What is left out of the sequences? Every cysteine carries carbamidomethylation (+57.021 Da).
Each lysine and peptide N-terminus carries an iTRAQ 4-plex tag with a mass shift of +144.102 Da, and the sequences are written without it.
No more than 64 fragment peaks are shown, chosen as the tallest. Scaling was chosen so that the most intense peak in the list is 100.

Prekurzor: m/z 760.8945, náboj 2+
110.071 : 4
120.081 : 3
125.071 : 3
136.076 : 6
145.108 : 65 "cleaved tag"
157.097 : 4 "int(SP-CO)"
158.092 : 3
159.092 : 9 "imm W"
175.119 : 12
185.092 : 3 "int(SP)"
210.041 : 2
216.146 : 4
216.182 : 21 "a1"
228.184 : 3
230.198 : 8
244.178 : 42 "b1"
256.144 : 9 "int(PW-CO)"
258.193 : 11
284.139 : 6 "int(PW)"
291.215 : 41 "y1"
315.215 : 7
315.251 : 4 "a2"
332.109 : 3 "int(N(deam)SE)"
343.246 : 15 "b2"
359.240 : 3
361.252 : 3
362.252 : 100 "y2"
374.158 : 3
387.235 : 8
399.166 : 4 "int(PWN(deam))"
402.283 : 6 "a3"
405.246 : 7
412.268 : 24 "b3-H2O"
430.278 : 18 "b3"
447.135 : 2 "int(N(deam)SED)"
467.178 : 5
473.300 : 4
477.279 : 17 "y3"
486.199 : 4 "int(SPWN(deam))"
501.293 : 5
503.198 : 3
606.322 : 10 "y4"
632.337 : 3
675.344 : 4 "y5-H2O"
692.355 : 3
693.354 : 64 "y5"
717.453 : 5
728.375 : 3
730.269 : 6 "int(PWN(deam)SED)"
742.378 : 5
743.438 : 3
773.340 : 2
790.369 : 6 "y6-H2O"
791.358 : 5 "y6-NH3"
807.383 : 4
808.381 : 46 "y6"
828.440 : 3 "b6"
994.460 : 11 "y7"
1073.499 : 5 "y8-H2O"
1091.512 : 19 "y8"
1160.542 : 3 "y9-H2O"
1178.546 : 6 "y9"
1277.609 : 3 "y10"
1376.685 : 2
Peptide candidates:
1. VVSPWN(deam)SEDAK [confident]
Elemental formula: C62[13C]6H105N15[15N]2O22 | Monoisotopic mass: 1519.7762 Da | Mass error: -1.2 ppm | Share of listed intensity explained: 81% | Bonds covered: 10 of 10 | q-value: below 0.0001 | Protein: Pyruvate dehydrogenase E1 component subunit beta, mitochondrial (Pdhb, Q9D051) | Residues: 174-184 | Species: Mus musculus

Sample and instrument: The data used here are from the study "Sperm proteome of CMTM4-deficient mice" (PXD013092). Species of origin: Mus musculus. The protease here was trypsin. Instrument for these spectra: Q Exactive.